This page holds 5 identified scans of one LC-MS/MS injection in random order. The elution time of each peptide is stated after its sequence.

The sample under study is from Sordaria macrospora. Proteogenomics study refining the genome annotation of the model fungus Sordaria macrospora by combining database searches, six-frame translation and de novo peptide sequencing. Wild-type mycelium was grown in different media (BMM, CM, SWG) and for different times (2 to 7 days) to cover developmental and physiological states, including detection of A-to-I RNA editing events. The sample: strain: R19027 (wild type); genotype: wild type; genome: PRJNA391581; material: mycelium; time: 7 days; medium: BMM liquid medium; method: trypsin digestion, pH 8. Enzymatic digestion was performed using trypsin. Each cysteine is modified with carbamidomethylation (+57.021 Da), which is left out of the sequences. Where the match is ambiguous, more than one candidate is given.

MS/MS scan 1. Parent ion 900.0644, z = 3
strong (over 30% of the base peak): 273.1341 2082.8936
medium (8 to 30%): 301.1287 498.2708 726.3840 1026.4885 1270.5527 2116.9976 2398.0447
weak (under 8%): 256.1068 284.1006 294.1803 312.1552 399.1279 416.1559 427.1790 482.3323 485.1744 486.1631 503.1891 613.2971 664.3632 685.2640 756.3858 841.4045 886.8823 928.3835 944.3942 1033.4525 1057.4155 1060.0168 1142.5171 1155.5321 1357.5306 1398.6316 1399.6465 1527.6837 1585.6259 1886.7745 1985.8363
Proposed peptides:
1. NWDSLPVDDEEKDEGQDIN[+0.9840]GFFK (confident, 99%)
Annotated peaks:
m/z 294.1803: y2
m/z 498.2708: y4
m/z 613.2971: y5
m/z 726.3840: y6
m/z 841.4045: y7
m/z 1026.4885: y9
m/z 1155.5321: y10
m/z 1270.5527: y11
m/z 1398.6316: y12
m/z 1527.6837: y13
m/z 1886.7745: y16
m/z 1985.8363: y17
m/z 2082.8936: y18
m/z 2398.0447: y21
m/z 301.1287: b2
m/z 416.1559: b3
m/z 503.1891: b4
m/z 1033.4525: y18-NH3²⁺
m/z 284.1006: b2-NH3
m/z 399.1279: b3-NH3
m/z 485.1744: b4-H2O
m/z 486.1631: b4-NH3
m/z 273.1341: a2
m/z 312.1552: internal PVD
m/z 427.1790: internal PVDD
m/z 685.2640: internal PVDDEE
m/z 1399.6465: y12 M+1
Retention time: 73.1 min

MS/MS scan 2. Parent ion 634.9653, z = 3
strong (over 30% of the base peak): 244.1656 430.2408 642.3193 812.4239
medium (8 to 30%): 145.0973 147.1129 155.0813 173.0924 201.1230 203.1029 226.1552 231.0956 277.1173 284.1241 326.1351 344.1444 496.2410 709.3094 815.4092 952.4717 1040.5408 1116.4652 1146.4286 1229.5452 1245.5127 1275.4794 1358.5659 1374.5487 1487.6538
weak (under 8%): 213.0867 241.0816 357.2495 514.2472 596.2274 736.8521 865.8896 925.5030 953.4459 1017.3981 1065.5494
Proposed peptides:
1. ATEEFEMLHDDEVIPK (confident, 99%)
Annotated peaks:
m/z 147.1129: y1
m/z 244.1656: y2
m/z 357.2495: y3
m/z 815.4092: y7
m/z 952.4717: y8
m/z 1065.5494: y9
m/z 736.8521: y12²⁺
m/z 865.8896: y14²⁺
m/z 173.0924: b2
m/z 226.1552: y2-H2O
m/z 155.0813: b2-H2O
m/z 284.1241: b3-H2O
m/z 145.0973: a2
m/z 326.1351: internal DEV-H2O
m/z 344.1444: internal DEV
Retention time: 54.2 min

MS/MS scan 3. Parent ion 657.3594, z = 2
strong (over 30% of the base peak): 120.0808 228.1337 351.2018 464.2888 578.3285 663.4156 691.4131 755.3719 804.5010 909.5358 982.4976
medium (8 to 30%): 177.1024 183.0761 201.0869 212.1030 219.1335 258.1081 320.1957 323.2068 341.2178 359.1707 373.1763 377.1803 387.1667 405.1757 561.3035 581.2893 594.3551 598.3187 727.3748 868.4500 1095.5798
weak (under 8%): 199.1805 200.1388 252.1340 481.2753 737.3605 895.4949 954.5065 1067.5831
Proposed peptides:
1. EAGFPPGVLNIIS (confident, 99%)
Annotated peaks:
m/z 219.1335: y2
m/z 909.5358: y9
m/z 201.0869: b2
m/z 258.1081: b3
m/z 405.1757: b4
m/z 755.3719: b8
m/z 868.4500: b9
m/z 982.4976: b10
m/z 1095.5798: b11
m/z 183.0761: b2-H2O
m/z 387.1667: b4-H2O
m/z 737.3605: b8-H2O
m/z 377.1803: a4
m/z 727.3748: a8
m/z 954.5065: a10
m/z 1067.5831: a11
m/z 200.1388: internal LN-CO
m/z 228.1337: internal LN
m/z 252.1340: internal PPG
m/z 341.2178: internal LNI
m/z 351.2018: internal PPGV
m/z 464.2888: internal PPGVL
m/z 481.2753: internal PGVLN
m/z 578.3285: internal PPGVLN
m/z 120.0808: Imm-F
Retention time: 98.4 min

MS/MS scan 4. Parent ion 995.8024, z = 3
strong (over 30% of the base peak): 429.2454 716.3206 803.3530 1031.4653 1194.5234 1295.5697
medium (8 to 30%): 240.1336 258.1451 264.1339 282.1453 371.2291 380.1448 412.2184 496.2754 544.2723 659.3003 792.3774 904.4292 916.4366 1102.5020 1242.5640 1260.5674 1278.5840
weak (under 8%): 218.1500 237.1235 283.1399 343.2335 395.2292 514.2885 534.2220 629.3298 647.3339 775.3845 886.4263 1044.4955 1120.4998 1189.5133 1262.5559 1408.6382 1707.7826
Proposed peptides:
1. GTVIFEQESESAPTTITYDISGN[+0.9840]DPNAK (confident, 99%)
Annotated peaks:
m/z 218.1500: y2
m/z 429.2454: y4
m/z 544.2723: y5
m/z 659.3003: y6
m/z 716.3206: y7
m/z 803.3530: y8
m/z 916.4366: y9
m/z 1031.4653: y10
m/z 1194.5234: y11
m/z 1295.5697: y12
m/z 258.1451: b3
m/z 371.2291: b4
m/z 647.3339: b6
m/z 1278.5840: b12
m/z 412.2184: y4-NH3
m/z 240.1336: b3-H2O
m/z 629.3298: b6-H2O
m/z 886.4263: b8-H2O
m/z 1102.5020: b10-H2O
m/z 1260.5674: b12-H2O
m/z 343.2335: a4
m/z 283.1399: internal PNA
m/z 380.1448: internal TYD
m/z 514.2885: internal PTTIT
m/z 534.2220: internal FEQE
Retention time: 71.0 min

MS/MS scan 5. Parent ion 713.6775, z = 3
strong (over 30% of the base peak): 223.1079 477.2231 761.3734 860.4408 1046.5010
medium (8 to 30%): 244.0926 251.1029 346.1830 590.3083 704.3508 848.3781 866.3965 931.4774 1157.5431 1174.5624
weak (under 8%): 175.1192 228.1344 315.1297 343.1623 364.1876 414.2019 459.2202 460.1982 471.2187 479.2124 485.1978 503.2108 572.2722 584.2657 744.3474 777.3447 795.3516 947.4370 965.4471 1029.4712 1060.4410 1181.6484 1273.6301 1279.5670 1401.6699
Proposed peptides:
1. SYIDSATGAVQN[+0.9840]AVGNIMGNR (confident, 99%)
Annotated peaks:
m/z 175.1192: y1
m/z 346.1830: y3
m/z 477.2231: y4
m/z 590.3083: y5
m/z 704.3508: y6
m/z 761.3734: y7
m/z 860.4408: y8
m/z 931.4774: y9
m/z 1046.5010: y10
m/z 1174.5624: y11
m/z 1273.6301: y12
m/z 251.1029: b2
m/z 364.1876: b3
m/z 479.2124: b4
m/z 795.3516: b8
m/z 866.3965: b9
m/z 965.4471: b10
m/z 1279.5670: b13
m/z 460.1982: y4-NH3
m/z 744.3474: y7-NH3
m/z 1029.4712: y10-NH3
m/z 1157.5431: y11-NH3
m/z 777.3447: b8-H2O
m/z 848.3781: b9-H2O
m/z 947.4370: b10-H2O
m/z 223.1079: a2
m/z 228.1344: internal VQ
m/z 244.0926: internal QN[+0.9840]
m/z 315.1297: internal QN[+0.9840]A
m/z 343.1623: internal VQN[+0.9840]
Retention time: 79.5 min